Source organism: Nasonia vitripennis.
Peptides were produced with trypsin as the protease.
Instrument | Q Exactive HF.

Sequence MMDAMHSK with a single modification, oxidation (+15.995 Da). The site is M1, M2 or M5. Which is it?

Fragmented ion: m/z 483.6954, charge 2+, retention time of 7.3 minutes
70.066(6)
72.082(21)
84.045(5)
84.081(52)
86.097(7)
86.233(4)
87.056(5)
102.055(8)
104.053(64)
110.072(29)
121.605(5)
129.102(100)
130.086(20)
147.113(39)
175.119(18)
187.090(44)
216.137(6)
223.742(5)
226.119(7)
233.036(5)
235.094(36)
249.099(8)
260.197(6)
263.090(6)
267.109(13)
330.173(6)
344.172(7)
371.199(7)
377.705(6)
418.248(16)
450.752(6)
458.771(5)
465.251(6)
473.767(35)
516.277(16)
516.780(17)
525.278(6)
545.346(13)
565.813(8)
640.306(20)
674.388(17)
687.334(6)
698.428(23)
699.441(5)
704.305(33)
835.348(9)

The observation of b2 at 263.090 and y6 at 704.305 is consistent with M5 and inconsistent with M2. The ion evidence from b2 at 263.090, y6 at 704.305 and y7 at 835.348 matches a modified M5 and not a modification on M1. MMDAM(+15.99)HSK, modified at M5.

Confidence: high, 99%
Interpreted peaks: [(147.113, "y1"), (371.199, "y3"), (704.305, "y6"), (835.348, "y7"), (263.090, "b2"), (129.102, "y1-H2O"), (130.086, "y1-NH3"), (216.137, "y2-H2O"), (525.278, "y5-CH4SO"), (640.306, "y6-CH4SO"), (235.094, "a2"), (84.081, "immonium K-NH3"), (104.053, "immonium M"), (110.072, "immonium H")]